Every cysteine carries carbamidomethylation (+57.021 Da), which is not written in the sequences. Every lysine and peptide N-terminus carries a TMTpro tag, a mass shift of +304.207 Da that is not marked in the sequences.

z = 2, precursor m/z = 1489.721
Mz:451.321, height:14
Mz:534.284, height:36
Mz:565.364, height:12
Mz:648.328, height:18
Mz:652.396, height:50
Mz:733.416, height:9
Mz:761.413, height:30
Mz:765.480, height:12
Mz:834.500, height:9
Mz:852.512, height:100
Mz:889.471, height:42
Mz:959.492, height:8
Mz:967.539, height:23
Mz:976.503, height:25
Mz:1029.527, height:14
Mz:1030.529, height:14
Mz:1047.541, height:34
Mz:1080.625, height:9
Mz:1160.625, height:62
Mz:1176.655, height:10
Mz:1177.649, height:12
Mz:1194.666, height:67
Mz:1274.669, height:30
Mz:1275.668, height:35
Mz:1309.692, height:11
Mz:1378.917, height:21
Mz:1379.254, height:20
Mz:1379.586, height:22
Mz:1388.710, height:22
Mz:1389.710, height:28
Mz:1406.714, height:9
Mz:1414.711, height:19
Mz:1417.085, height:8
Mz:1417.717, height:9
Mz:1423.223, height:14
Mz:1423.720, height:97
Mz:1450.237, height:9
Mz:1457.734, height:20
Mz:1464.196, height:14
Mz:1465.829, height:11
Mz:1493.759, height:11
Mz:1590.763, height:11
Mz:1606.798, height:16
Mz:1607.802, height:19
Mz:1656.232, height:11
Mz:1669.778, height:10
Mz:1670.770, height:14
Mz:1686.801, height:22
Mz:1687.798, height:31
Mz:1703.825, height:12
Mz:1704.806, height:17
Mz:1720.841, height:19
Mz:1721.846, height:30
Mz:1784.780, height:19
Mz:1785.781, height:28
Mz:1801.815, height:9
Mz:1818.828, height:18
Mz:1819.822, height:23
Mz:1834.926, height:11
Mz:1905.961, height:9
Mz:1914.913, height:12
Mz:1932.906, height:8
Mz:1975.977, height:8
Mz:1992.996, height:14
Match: NDNIQSAINNS(ph)NDNLDSISNK
Conf.: 99%
Formula: C106[13C]14H199N32[15N]4O49P
Calculated mass: 2977.4275 Da
Bond coverage: 18 of 20
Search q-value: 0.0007
Protein: Uncharacterized protein (PF3D7_1442400, Q8IL47)
Precursor neutral mass: 2977.427 Da
Matched peaks: y1 451.32; b2 534.28; y2 565.36; b3 648.33; y3 652.40; a4 733.42; b4 761.41; y4 765.48; y5-H2O 834.50; y5 852.51; b5 889.47; y6 967.54; b6 976.50; b7-H2O 1029.53; b7-H2O 13C 1030.53; b7 1047.54; y7 1080.63; b8 1160.63; y8-H2O 1176.66; y8-NH3 1177.65; y8 1194.67; b9 1274.67; b9 13C 1275.67; y9 1309.69; b10 1388.71; b10 13C 1389.71; y10-NH3 1406.71; b11-H3PO4 1457.73; y12-H3PO4 1606.80; y12-H3PO4 13C 1607.80; b13-H3PO4 1686.80; b13-H3PO4 13C 1687.80; y13-H3PO4 1720.84; y13-H3PO4 13C 1721.85; b13 1784.78; b13 13C 1785.78; y13 1818.83; y13 13C 1819.82

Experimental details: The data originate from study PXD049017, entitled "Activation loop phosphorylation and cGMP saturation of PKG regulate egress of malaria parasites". The sample originates from Plasmodium falciparum 3D7. The sample: strain: 3D7; material: schizonts; treatment: compound 2 for 2 h then washout for 15 min; extract: phosphopeptides (SMOAC TiO2 and Fe-NTA), high pH reversed-phase fraction; tmt mix: PKG-GFP control, pkg T695A and pkg T695E lines (rapamycin treated), 3 biological x 2 technical replicates; fraction: 4. The digest was prepared with trypsin. Instrument = Orbitrap Eclipse; fragmentation = CID.